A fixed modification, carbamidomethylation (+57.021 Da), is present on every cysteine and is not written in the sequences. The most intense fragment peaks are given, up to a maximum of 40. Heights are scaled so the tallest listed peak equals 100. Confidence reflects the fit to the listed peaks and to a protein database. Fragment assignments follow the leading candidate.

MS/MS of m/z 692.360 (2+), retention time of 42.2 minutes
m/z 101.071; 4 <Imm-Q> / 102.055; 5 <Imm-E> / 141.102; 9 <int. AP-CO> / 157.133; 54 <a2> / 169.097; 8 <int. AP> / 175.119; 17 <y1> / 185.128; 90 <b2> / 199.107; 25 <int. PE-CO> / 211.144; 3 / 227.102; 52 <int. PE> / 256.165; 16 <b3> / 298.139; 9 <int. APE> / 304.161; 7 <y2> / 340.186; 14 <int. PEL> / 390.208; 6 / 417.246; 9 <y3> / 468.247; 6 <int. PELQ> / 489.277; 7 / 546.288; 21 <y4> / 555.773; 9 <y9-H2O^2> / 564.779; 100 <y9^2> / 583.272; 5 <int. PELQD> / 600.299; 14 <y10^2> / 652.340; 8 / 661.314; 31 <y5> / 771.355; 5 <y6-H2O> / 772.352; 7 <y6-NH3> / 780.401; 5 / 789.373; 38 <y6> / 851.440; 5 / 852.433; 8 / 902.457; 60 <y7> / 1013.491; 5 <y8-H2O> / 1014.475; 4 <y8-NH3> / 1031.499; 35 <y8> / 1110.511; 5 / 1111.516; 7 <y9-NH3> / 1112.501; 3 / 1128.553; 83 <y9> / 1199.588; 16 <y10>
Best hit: ALAPELQDELER
Certainty: 99%
Calculated monoisotopic mass: 1382.7042 Da; Source protein: Bacterial proteasome activator (RAM_01220, A0A9R0U5P0); Protein positions: 98-109; Precursor neutral mass: 1382.705 Da

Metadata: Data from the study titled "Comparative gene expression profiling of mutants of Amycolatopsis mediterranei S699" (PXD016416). Source species: Amycolatopsis mediterranei S699. Conditions of this sample: material: cells. The proteins were cleaved with trypsin. Measurements were performed with Q Exactive as the instrument.